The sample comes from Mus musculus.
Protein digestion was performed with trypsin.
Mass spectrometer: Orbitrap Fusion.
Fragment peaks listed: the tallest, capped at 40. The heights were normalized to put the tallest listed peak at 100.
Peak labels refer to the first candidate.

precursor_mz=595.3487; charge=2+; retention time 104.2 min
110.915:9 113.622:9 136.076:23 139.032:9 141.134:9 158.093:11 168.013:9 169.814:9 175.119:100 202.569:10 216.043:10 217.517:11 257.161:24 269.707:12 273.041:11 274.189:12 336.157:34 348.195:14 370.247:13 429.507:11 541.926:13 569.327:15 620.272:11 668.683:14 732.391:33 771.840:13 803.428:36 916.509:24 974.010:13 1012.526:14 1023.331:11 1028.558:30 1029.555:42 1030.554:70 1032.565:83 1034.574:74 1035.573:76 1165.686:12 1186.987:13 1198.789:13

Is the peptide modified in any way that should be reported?
Yes, the peptide carries a TMTpro tag on the N-terminus.

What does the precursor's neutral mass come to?
First m/z − 1.00728, then × 2: 1188.683 Da.

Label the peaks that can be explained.
136.076 = imm Y, 158.093 = y(1)-NH3, 175.119 = y(1), 257.161 = y(2)-NH3, 274.189 = y(2), 336.157 = internal TYA, 348.195 = internal YAL, 370.247 = y(3)-NH3, 569.327 = b(2), 732.391 = b(3), 803.428 = b(4), 916.509 = b(5)

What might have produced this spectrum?
[TMTpro]-YTYALVR, probability 95%

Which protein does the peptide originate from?
UBX domain-containing protein 6 (Ubxn6, Q99PL6), residues 334 to 340.

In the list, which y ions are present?
y1 and y2.